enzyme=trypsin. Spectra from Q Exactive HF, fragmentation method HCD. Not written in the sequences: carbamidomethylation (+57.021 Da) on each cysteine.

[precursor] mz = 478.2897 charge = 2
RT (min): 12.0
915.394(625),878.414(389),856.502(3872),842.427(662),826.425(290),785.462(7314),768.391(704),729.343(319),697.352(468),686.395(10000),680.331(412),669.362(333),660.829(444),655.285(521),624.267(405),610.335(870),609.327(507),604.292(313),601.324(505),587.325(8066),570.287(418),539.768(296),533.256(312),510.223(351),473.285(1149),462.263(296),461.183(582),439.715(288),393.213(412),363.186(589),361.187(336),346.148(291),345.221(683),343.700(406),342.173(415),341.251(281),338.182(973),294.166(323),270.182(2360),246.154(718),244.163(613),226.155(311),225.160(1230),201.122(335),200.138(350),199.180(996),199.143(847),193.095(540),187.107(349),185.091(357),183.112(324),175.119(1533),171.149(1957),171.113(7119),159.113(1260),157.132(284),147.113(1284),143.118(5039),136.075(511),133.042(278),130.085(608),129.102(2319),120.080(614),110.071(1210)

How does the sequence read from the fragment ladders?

From precursor m/z 478.2897 and charge 2+, the neutral mass comes to 954.565 Da.

We read the y series from the C-terminus, starting from water plus a proton (19.018):
y1 175.119: +156.101 = R
y2 246.154: +71.035 = A
y3 345.221: +99.067 = V
y4 473.285: +128.064 = Q
y5 587.325: +114.040 = N
y6 686.395: +99.070 = V
y7 785.462: +99.067 = V
y8 856.502: +71.040 = A
Interval from the last y ion to the full peptide (MH+): 99.07 = V

From the N-terminus, the b series, with one proton (1.007) as its origin:
b2 171.113: +170.106 = a gap, perhaps A + V, or G + L/I
b3 270.182: +99.069 = V

Peptide matched to the spectrum: VAVVNQVAR, computed mass 954.561 Da.

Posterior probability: 99%
Annotation: {"175.119": "y1", "246.154": "y2", "345.221": "y3", "473.285": "y4", "587.325": "y5", "294.166": "y5^2", "686.395": "y6", "343.700": "y6^2", "785.462": "y7", "856.502": "y8", "171.113": "b2", "270.182": "b3", "669.362": "y6-NH3", "143.118": "a2", "171.149": "internal-VV-CO", "199.143": "internal-VV"}